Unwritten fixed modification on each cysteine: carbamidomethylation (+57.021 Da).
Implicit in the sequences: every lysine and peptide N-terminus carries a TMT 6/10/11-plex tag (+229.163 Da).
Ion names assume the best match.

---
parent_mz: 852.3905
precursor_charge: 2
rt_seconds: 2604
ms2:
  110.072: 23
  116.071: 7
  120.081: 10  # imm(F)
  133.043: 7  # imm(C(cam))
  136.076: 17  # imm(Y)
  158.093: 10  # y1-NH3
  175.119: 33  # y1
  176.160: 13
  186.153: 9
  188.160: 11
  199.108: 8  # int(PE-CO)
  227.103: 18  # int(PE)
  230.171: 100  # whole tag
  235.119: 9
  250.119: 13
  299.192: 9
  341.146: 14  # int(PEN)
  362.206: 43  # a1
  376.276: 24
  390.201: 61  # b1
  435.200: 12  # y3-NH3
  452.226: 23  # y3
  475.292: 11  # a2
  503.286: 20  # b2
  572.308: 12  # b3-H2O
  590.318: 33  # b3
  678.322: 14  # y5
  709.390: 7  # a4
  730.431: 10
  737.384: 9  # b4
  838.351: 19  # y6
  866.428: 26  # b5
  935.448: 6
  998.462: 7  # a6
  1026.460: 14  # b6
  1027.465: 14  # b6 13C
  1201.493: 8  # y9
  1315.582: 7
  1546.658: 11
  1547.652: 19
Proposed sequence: CLSFECPENYR
Estimated confidence: 99%
Close rivals: n/a
Molecular formula: C70[13C]4H111N18[15N]O23S2 | Theoretical neutral mass: 1702.7646 Da | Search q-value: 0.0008 | Precursor neutral mass: 1702.766 Da

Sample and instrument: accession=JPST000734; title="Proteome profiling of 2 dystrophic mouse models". The material is from Mus musculus. Recorded for this sample: strain: C57BL/6 background; material: tibialis anterior muscle; health: mixed: healthy and Duchenne muscular dystrophy models; time: 16 weeks of age; multiplexed genotypes: wild type, mdx, mdx52 (3 mice each); fraction: IEF fraction 50. Digestion: trypsin. Spectra were acquired by HCD fragmentation; the instrument was Q Exactive.